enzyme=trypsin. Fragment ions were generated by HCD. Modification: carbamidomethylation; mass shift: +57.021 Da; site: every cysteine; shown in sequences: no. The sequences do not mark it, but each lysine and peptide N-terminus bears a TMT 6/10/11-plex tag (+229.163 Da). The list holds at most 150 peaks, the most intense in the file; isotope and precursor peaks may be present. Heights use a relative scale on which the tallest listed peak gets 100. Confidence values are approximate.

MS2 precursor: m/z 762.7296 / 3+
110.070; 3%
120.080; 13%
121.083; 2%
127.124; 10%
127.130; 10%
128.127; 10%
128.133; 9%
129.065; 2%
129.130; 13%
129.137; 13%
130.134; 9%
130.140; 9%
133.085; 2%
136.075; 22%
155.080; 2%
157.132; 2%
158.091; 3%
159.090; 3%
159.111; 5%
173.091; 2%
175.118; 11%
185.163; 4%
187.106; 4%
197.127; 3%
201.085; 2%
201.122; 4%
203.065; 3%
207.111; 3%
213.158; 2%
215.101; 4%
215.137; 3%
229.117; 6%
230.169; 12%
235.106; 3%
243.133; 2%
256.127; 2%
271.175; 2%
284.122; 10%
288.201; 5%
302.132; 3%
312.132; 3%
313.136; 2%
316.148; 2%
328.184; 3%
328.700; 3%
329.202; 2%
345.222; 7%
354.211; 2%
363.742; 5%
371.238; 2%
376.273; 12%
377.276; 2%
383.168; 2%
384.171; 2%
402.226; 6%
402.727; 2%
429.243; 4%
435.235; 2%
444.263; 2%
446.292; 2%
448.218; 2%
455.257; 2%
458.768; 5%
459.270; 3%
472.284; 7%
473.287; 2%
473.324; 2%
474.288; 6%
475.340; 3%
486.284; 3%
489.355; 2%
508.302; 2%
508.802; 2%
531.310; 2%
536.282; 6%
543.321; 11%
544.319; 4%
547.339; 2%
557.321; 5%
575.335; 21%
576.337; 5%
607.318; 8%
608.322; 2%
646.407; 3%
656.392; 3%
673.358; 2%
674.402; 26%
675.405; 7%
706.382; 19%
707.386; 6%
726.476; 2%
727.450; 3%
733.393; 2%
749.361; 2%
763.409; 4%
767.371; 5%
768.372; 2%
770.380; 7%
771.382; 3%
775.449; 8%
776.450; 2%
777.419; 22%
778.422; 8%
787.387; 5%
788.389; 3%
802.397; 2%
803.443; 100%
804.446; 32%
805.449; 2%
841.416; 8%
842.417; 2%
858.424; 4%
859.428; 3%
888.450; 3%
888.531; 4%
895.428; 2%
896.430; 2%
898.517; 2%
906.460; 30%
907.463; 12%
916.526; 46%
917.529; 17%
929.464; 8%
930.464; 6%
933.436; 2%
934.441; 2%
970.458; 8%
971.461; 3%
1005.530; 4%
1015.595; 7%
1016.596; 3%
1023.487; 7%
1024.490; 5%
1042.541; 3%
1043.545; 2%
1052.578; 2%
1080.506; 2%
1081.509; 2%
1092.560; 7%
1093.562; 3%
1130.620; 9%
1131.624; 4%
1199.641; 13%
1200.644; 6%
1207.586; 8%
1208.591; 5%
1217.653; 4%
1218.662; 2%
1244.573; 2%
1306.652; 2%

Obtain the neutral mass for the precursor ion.
Neutral mass: 2285.167 Da; formula: (m/z − 1.00728) × 3.

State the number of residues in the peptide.
Its length is 18 residues.

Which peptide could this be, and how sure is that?
  PFTVEIVDSVEAYATM(+15.99)LR (prob. 0.99)

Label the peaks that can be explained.
F immonium at 120.080 | F immonium M+1 at 121.083 | tag reporter at 127.124 | tag reporter at 127.130 | tag reporter at 128.127 | tag reporter at 128.133 | tag reporter at 129.130 | tag reporter at 129.137 | tag reporter at 130.134 | tag reporter at 130.140 | Y immonium at 136.075 | internal AT-H2O at 155.080 | y1-NH3 at 158.091 | internal SV-CO at 159.111 | internal AT at 173.091 | y1 at 175.118 | internal IV-CO at 185.163 | internal SV at 187.106 | internal EA at 201.085 | internal TV at 201.122 | internal DS at 203.065 | internal AY-CO at 207.111 | internal IV at 213.158 | internal VD at 215.101 | internal EI-CO at 215.137 | internal VE at 229.117 | whole tag at 230.169 | internal AY at 235.106 | internal EI at 243.133 | y2-NH3 at 271.175 | internal VDS-H2O at 284.122 | y2 at 288.201 | internal VDS at 302.132 | internal SVE at 316.148 | internal IVD at 328.184 | y3-CH4SO at 371.238 | y3 at 435.235 | a2 at 446.292 | y4-CH4SO at 472.284 | y4-CH4SO M+1 at 473.287 | b2 at 474.288 | y4 at 536.282 | y5-CH4SO at 543.321 | a3 at 547.339 | b3-H2O at 557.321 | b3 at 575.335 | b3 M+1 at 576.337 | y5 at 607.318 | y5 M+1 at 608.322 | a4 at 646.407 | b4-H2O at 656.392 | b4 at 674.402 | b4 M+1 at 675.405 | y6-CH4SO at 706.382 | y6-CH4SO M+1 at 707.386 | y6 at 770.380 | y6 M+1 at 771.382 | a5 at 775.449 | a5 M+1 at 776.450 | y7-CH4SO at 777.419 | y7-CH4SO M+1 at 778.422 | b5 at 803.443 | b5 M+1 at 804.446 | b5 M+2 at 805.449 | y7 at 841.416 | y7 M+1 at 842.417 | a6 at 888.531 | b6-H2O at 898.517 | y8-CH4SO at 906.460 | y8-CH4SO M+1 at 907.463 | b6 at 916.526 | b6 M+1 at 917.529 | y8 at 970.458 | y8 M+1 at 971.461 | y9-CH4SO at 1005.530 | b7 at 1015.595 | b7 M+1 at 1016.596 | y10-CH4SO at 1092.560 | y10-CH4SO M+1 at 1093.562 | b8 at 1130.620 | b8 M+1 at 1131.624 | b9-H2O at 1199.641 | b9-H2O M+1 at 1200.644 | y11-CH4SO at 1207.586 | y11-CH4SO M+1 at 1208.591 | b9 at 1217.653 | b9 M+1 at 1218.662 | y12-CH4SO at 1306.652

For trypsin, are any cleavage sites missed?
None were missed.

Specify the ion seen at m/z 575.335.
Peak at m/z 575.335, assigned b3: the first 3 residues (PFT), charge 1+.

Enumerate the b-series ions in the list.
b2, b3, b4, b5, b6, b7, b8 and b9.

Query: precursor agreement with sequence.
Calc. m/z 762.7345, error -6.4 ppm.